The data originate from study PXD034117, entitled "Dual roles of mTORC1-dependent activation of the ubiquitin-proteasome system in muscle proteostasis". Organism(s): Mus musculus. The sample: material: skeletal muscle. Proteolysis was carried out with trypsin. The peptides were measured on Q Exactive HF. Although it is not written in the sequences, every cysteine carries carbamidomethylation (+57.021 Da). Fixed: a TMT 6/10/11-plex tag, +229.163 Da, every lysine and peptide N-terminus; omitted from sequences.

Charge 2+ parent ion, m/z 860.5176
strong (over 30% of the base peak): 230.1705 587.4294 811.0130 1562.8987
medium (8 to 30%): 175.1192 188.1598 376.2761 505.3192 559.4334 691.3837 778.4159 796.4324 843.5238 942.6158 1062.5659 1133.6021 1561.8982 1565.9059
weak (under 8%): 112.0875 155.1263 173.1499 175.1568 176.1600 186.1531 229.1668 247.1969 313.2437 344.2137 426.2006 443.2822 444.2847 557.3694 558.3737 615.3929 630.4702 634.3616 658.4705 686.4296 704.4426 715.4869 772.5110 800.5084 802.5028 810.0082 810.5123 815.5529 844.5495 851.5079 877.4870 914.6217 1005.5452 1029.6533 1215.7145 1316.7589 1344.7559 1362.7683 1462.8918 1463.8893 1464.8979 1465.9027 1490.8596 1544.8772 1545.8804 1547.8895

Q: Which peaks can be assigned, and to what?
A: {"376.2761": "y1", "505.3192": "y2", "634.3616": "y3", "691.3837": "y4", "778.4159": "y5", "877.4870": "y6", "1005.5452": "y8", "1062.5659": "y9", "1133.6021": "y10", "587.4294": "b1", "658.4705": "b2", "715.4869": "b3", "772.5110": "b4", "942.6158": "b6", "1029.6533": "b7", "1215.7145": "b9", "1344.7559": "b10", "559.4334": "a1", "630.4702": "a2", "914.6217": "a6", "1316.7589": "a10", "851.5079": "precursor-H2O++", "230.1705": "cleaved tag"}

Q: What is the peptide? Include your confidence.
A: KAGGAVSGEEK (0.99)